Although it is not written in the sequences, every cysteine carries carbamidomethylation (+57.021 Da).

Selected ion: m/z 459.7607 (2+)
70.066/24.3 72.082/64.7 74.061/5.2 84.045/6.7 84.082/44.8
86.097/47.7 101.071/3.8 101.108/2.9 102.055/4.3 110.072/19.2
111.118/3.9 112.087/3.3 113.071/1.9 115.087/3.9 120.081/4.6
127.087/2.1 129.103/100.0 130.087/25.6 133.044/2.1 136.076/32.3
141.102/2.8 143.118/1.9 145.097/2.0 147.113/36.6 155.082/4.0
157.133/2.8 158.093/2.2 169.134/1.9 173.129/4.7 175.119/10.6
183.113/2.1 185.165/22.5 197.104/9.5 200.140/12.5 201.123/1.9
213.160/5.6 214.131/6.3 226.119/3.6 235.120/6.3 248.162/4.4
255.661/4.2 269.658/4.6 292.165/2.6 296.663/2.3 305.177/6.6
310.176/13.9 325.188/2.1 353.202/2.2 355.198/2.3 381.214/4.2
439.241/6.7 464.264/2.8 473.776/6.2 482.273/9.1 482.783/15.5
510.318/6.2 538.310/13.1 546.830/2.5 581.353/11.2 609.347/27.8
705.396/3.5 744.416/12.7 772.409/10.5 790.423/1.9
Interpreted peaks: 147.113: y1 +K, 310.176: y2 +Y, 381.214: y3 +A, 705.396: y6 +PQV, 353.202: y6 2+, 214.131: b2 +GR, 439.241: b4 +PQ, 538.310: b5 +V, 269.658: b5 2+, 609.347: b6 +A, 305.177: b6 2+, 772.409: b7 +Y, 129.103: y1-H2O, 130.087: y1-NH3, 292.165: y2-H2O, 197.104: b2-NH3, 296.663: b6-NH3 2+, 510.318: a5, 581.353: a6, 744.416: a7, 226.119: internal PQ, 325.188: internal PQV, 70.066: immonium P, 72.082: immonium V, 84.045: immonium Q-NH3, 84.082: immonium K-NH3, 101.071: immonium Q, 101.108: immonium K, 112.087: immonium R-NH3, 136.076: immonium Y
Top hit: GRPQVAYK
Conf.: 95%
Modified residues: none | Elemental formula: C41H67N13O11 | Monoisotopic mass: 917.5083 Da | Precursor mass error: -1.6 ppm | Share of listed intensity explained: 68% | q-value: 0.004 | Neutral mass: 917.507 Da | Peptide ends: one end was not made by the enzyme

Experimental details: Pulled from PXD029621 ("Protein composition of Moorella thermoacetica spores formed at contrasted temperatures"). This sample is of Moorella thermoacetica ATCC 39073 origin. The study asks how sporulation temperature affects the structure and protein composition of Moorella thermoacetica spores. Spores were produced at the optimal (55 °C) or low-limit (45 °C) temperature, and total spore protein extracts were compared by label-free shotgun proteomics on three biological replicates per temperature. Sample conditions: strain: ATCC 39073; material: spores; treatment: sporulation at 55 °C; medium: meat liver agar; extract: total spore protein extract. Proteins were cut into peptides with trypsin. How were the spectra acquired? On Exactive Plus, using HCD.